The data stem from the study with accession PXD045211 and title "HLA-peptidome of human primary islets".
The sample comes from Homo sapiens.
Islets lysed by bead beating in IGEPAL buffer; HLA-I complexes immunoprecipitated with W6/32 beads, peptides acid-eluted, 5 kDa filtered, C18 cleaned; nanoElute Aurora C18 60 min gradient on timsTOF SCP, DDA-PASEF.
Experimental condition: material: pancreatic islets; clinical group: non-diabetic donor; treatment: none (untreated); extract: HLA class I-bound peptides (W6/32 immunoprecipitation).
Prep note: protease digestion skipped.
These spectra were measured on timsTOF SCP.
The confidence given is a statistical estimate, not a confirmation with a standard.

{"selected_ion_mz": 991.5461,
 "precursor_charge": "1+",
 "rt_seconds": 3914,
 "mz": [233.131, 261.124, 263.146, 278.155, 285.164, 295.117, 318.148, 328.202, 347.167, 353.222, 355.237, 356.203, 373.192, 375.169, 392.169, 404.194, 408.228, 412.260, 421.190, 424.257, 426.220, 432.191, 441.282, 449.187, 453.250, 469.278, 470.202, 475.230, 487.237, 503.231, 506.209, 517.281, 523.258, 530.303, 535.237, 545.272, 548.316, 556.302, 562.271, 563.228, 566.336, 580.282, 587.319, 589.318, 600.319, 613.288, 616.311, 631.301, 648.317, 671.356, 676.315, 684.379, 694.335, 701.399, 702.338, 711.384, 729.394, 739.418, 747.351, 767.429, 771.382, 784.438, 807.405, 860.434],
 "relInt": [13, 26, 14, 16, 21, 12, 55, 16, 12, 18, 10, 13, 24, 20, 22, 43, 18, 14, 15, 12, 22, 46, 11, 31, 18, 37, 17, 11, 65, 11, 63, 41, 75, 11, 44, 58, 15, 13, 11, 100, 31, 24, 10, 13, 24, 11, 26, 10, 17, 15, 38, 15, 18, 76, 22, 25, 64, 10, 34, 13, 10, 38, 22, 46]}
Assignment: ALLGGGPYML [99%]
PTMs: none
Theoretical neutral mass: 990.5208 Da
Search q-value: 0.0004
Source protein: Epithelial splicing regulatory protein 2 (ESRP2, Q9H6T0)
Measured neutral mass: 990.539 Da
Fragment assignments: 263.15: y2; 426.22: y3; 523.26: y4; 580.28: y5; 694.34: y7; 807.41: y8; 355.24: b4; 412.26: b5; 469.28: b6; 566.34: b7; 729.39: b8; 860.43: b9; 548.32: b7-H2O; 711.38: b8-H2O; 441.28: a6; 701.40: a8; 318.15: internal GPY; 375.17: internal GGPY; 392.17: internal PYM; 449.19: internal GPYM